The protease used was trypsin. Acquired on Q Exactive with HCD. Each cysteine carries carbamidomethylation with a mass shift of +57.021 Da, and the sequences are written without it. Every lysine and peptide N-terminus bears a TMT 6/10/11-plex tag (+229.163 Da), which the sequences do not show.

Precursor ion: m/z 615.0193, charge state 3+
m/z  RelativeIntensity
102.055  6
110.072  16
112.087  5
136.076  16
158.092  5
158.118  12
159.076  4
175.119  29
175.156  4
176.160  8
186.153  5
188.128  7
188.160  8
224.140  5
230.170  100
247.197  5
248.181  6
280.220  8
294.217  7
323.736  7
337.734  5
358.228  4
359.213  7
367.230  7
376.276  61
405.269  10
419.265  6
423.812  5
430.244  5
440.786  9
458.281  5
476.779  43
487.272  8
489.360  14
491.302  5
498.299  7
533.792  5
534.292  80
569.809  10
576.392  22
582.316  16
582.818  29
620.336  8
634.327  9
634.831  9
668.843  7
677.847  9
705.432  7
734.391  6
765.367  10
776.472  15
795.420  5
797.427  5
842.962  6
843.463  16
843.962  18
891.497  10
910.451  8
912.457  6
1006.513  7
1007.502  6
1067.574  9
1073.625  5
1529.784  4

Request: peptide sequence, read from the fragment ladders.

The precursor ion at m/z 615.0193 carries charge 3+, so its neutral mass is 1842.036 Da.

y series, read from the C-terminus, starting from water plus a proton (19.018):
y1 376.276: +357.258 = K(+229.16)
y2 489.360: +113.084 = L/I
y3 576.392: +87.032 = S
y4 705.432: +129.040 = E
y5 776.472: +71.040 = A
y6 891.497: +115.025 = D
The gap from the last y ion to the whole peptide (MH+) is 951.55, which corresponds to a stretch that the mass alone does not identify

Combined: {951.55}DAESLK. These steps give only the mass of each gap. Any L could be I.

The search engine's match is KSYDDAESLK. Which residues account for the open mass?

- (tmt)-K(tmt)SYD: calculated 951.543, observed 951.55
Calculated mass 1842.034 Da; observed 1842.036 Da.

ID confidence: confident, 99%
Assignments:
- whole tag, 230.170
- b5^2+, 534.292
- y1, 376.276
- b4^2+, 476.779
- y3, 576.392
- imm Y, 136.076
- y5, 776.472
- y2, 489.360
- b6^2+, 569.809
- y6, 891.497
- b7^2+ iso1, 634.831
- b7^2+, 634.327
- b8^2+, 677.847
- b5, 1067.574
- y4, 705.432
- b8-H2O^2+, 668.843
- b1^2+, 294.217
- imm E, 102.055
- b9^2+, 734.391
- b3^2+, 419.265
- b2^2+, 337.734